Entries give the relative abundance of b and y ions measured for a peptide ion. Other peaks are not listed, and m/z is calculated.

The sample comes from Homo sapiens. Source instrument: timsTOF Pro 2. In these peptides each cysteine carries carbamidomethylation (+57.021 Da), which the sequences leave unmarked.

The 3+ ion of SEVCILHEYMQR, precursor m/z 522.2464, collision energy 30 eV
picco 217.082: 22.9 [b(2)]
picco 299.144: 42.4 [y(4)²⁺]
picco 316.150: 17.3 [b(3)]
picco 432.195: 34.3 [y(6)²⁺]
picco 434.218: 29.7 [y(3)]
picco 476.181: 16.3 [b(4)]
picco 488.737: 42.4 [y(7)²⁺]
picco 545.279: 32.3 [y(8)²⁺]
picco 589.265: 34.3 [b(5)]
picco 597.281: 29.9 [y(4)]
picco 625.294: 64.8 [y(9)²⁺]
picco 674.829: 100.0 [y(10)²⁺]
picco 726.324: 30.7 [y(5)]
picco 739.350: 34.1 [y(11)²⁺]
picco 863.383: 32.1 [y(6)]
picco 976.467: 19.5 [y(7)]
picco 1089.551: 22.1 [y(8)]
picco 1249.582: 20.1 [y(9)]

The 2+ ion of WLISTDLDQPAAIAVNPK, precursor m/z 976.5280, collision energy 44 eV
picco 244.166: 75.3 [y(2)]
picco 300.171: 96.5 [b(2)]
picco 358.208: 74.1 [y(3)]
picco 413.255: 67.2 [b(3)]
picco 457.277: 81.1 [y(4)]
picco 500.287: 71.8 [b(4)]
picco 528.314: 100.0 [y(5)]
picco 641.398: 97.1 [y(6)]
picco 712.435: 63.2 [y(7)]
picco 716.361: 51.2 [b(6)]
picco 783.472: 70.1 [y(8)]
picco 829.445: 32.2 [b(7)]
picco 880.525: 62.6 [y(9)]
picco 944.472: 43.1 [b(8)]
picco 1008.584: 57.5 [y(10)]
picco 1072.531: 58.1 [b(9)]
picco 1123.611: 81.1 [y(11)]
picco 1311.658: 61.5 [b(12)]
picco 1424.742: 38.5 [b(13)]
picco 1539.801: 39.6 [y(15)]

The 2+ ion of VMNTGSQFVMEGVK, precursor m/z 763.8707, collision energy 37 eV
picco 231.116: 50.0 [b(2)]
picco 345.159: 80.7 [b(3)]
picco 432.245: 83.9 [y(4)]
picco 446.207: 100.0 [b(4)]
picco 503.228: 84.4 [b(5)]
picco 563.286: 55.9 [y(5)]
picco 590.260: 80.7 [b(6)]
picco 662.354: 59.7 [y(6)]
picco 718.319: 31.2 [b(7)]
picco 809.423: 53.2 [y(7)]
picco 937.481: 18.8 [y(8)]
picco 964.456: 7.5 [b(9)]
picco 1024.513: 48.4 [y(9)]
picco 1081.535: 88.2 [y(10)]
picco 1182.582: 54.3 [y(11)]
picco 1296.625: 58.1 [y(12)]

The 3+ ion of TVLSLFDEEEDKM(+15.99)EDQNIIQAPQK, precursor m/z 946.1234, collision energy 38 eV
picco 372.224: 76.9 [y(3)]
picco 401.239: 87.4 [b(4)]
picco 443.261: 63.7 [y(4)]
picco 514.324: 36.3 [b(5)]
picco 571.320: 69.5 [y(5)]
picco 684.404: 43.2 [y(6)]
picco 797.488: 62.6 [y(7)]
picco 901.933: 88.4 [y(15)²⁺]
picco 911.531: 40.5 [y(8)]
picco 963.420: 5.8 [b(16)²⁺]
picco 1020.441: 86.9 [b(17)²⁺]
picco 1030.976: 74.2 [y(17)²⁺]
picco 1076.983: 100.0 [b(18)²⁺]
picco 1088.489: 57.9 [y(18)²⁺]
picco 1162.023: 63.1 [y(19)²⁺]
picco 1163.547: 82.6 [b(10)]
picco 1233.073: 59.5 [b(21)²⁺]
picco 1262.081: 58.4 [y(21)²⁺]
picco 1345.629: 75.8 [b(23)²⁺]

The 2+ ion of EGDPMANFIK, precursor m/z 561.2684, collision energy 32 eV
picco 260.197: 30.0 [y(2)]
picco 407.265: 35.2 [y(3)]
picco 521.308: 72.1 [y(4)]
picco 530.192: 40.9 [b(5)]
picco 592.345: 45.2 [y(5)]
picco 715.272: 25.7 [b(7)]
picco 723.386: 100.0 [y(6)]
picco 820.439: 61.7 [y(7)]
picco 935.466: 25.2 [y(8)]
picco 975.424: 36.0 [b(9)]
picco 992.487: 22.6 [y(9)]

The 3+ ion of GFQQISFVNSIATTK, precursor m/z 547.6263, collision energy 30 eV
picco 333.156: 61.9 [b(3)]
picco 367.706: 94.2 [y(7)²⁺]
picco 420.245: 100.0 [y(4)]
picco 461.214: 86.7 [b(4)]
picco 533.329: 61.3 [y(5)]
picco 574.298: 74.0 [b(5)]
picco 620.361: 77.4 [y(6)]
picco 734.404: 86.7 [y(7)]
picco 808.399: 39.9 [b(7)]
picco 833.473: 49.1 [y(8)]
picco 907.467: 49.1 [b(8)]
picco 1067.573: 64.2 [y(10)]

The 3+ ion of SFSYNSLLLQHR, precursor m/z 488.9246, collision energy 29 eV
picco 312.178: 100.0 [y(2)]
picco 440.236: 36.4 [y(3)]
picco 490.785: 63.1 [y(8)²⁺]
picco 553.320: 45.9 [y(4)]
picco 572.317: 69.9 [y(9)²⁺]
picco 615.833: 82.8 [y(10)²⁺]
picco 666.405: 48.3 [y(5)]
picco 686.278: 32.5 [b(6)]
picco 689.367: 68.4 [y(11)²⁺]
picco 779.489: 48.8 [y(6)]
picco 866.521: 42.1 [y(7)]
picco 980.564: 43.5 [y(8)]

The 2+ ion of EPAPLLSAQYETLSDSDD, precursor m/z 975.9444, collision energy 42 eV
picco 249.072: 37.2 [y(2)]
picco 336.104: 100.0 [y(3)]
picco 451.131: 29.0 [y(4)]
picco 508.277: 30.1 [b(5)]
picco 538.163: 35.8 [y(5)]
picco 621.361: 20.1 [b(6)]
picco 651.247: 14.4 [y(6)]
picco 708.393: 18.8 [b(7)]
picco 752.294: 28.1 [y(7)]
picco 779.430: 12.4 [b(8)]
picco 881.337: 35.4 [y(8)]
picco 907.488: 15.9 [b(9)]
picco 1044.400: 18.8 [y(9)]
picco 1070.552: 17.3 [b(10)]
picco 1199.594: 11.1 [b(11)]
picco 1300.642: 21.5 [b(12)]
picco 1330.528: 27.7 [y(12)]
picco 1413.726: 23.4 [b(13)]

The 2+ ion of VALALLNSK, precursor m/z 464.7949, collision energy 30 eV
picco 234.145: 45.7 [y(2)]
picco 284.197: 56.0 [b(3)]
picco 348.188: 31.3 [y(3)]
picco 355.234: 48.5 [b(4)]
picco 461.272: 66.7 [y(4)]
picco 574.356: 20.3 [y(5)]
picco 645.393: 100.0 [y(6)]
picco 758.477: 71.1 [y(7)]
picco 829.514: 51.6 [y(8)]

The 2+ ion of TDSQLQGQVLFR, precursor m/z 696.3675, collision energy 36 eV
picco 217.082: 65.9 [b(2)]
picco 322.187: 51.1 [y(2)]
picco 432.173: 32.2 [b(4)]
picco 435.271: 46.2 [y(3)]
picco 534.340: 43.6 [y(4)]
picco 545.257: 100.0 [b(5)]
picco 662.398: 53.8 [y(5)]
picco 673.315: 50.4 [b(6)]
picco 719.420: 91.3 [y(6)]
picco 730.337: 27.7 [b(7)]
picco 847.478: 77.6 [y(7)]
picco 858.395: 28.8 [b(8)]
picco 957.464: 54.5 [b(9)]
picco 960.562: 47.3 [y(8)]
picco 1070.548: 25.0 [b(10)]
picco 1088.621: 26.1 [y(9)]
picco 1175.653: 28.8 [y(10)]